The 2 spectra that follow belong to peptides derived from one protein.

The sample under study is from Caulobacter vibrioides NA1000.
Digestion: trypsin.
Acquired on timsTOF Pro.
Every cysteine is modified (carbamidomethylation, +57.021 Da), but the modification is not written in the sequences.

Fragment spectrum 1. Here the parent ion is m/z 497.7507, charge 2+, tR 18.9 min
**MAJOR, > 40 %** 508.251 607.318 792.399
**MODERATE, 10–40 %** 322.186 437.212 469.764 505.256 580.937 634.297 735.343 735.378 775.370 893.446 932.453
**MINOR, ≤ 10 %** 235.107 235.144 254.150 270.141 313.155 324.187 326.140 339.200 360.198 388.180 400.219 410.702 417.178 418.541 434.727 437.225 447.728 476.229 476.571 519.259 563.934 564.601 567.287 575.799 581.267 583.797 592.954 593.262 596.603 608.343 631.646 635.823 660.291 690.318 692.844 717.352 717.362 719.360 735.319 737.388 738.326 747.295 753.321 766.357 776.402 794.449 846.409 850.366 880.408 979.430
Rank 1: TTGQVADFR [almost certain, 99%]
Peaks accounted for: 322.186 [y2+], 388.180 [b4+], 437.212 [y3+], 508.251 [y4+], 607.318 [y5+], 717.362 [y6-H2O+], 735.378 [y6+], 775.370 [y7-NH3+], 792.399 [y7+], 893.446 [y8+]

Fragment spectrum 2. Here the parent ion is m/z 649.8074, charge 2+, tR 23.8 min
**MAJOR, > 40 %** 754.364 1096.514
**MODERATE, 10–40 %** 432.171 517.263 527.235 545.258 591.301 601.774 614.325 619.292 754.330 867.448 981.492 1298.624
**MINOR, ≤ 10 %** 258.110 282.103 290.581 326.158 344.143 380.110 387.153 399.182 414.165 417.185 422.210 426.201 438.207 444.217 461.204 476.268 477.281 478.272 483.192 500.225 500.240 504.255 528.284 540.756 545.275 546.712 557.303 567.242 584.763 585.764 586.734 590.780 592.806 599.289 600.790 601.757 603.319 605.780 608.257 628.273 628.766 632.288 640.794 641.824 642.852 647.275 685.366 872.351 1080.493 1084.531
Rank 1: TTDNIYDTVEK [almost certain, 99%]
Peaks accounted for: 414.165 [b4-H2O+], 432.171 [b4+], 476.268 [y4+], 517.263 [a5+], 545.258 [b5+], 590.780 [y10-NH3++], 591.301 [y5+], 599.289 [y10++], 754.364 [y6+], 867.448 [y7+], 981.492 [y8+], 1096.514 [y9+]

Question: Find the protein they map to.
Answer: 4-hydroxyphenylpyruvate dioxygenase (CCNA_02616, A0A0H3CB33).

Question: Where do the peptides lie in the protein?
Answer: TTGQVADFR (64-72), TTDNIYDTVEK (246-256).

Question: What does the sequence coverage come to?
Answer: The peptides cover 20 of the 357 residues, i.e. 6%.